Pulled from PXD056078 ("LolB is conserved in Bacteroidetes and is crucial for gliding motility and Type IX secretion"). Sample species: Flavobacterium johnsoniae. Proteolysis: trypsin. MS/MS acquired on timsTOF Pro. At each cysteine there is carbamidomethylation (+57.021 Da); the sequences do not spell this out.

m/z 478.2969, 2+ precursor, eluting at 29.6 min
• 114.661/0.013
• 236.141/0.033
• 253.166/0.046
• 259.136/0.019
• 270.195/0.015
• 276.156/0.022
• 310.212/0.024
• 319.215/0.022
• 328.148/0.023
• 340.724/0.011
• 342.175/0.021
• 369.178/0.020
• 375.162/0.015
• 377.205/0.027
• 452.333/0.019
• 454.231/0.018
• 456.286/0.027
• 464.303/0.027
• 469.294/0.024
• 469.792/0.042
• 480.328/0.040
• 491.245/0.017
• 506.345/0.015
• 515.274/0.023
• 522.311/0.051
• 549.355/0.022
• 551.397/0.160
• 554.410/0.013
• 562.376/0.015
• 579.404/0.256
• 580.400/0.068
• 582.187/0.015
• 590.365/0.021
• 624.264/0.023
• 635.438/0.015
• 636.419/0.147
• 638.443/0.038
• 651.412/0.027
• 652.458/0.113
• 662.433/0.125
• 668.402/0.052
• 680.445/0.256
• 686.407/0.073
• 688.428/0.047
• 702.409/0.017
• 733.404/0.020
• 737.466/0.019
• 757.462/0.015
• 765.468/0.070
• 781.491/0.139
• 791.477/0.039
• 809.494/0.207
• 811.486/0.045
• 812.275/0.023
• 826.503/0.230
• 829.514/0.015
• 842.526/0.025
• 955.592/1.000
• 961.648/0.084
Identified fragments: b2-NH3 (253.17); b2 (270.20); y2 (276.16); int. PIV (310.21); b6++ (340.72); y3 (377.21); a4 (452.33); precursor-H2O++ (469.29); precursor-NH3++ (469.79); b4 (480.33); b5-NH3 (562.38); b5 (579.40); b6-H2O (662.43); y6-H2O (668.40); b6 (680.45); y6 (686.41); a7 (781.49); b7-H2O (791.48); b7 (809.49); y7 (842.53); precursor (955.59)
Putative peptide: IRPIVTEK (confident, 98%)
Mods: none; Intensity explained: 61%; Source protein: Large ribosomal subunit protein uL23 (rplW, A0A1J7BX85); Residues: 5-12; Protein's organism: Flavobacterium johnsoniae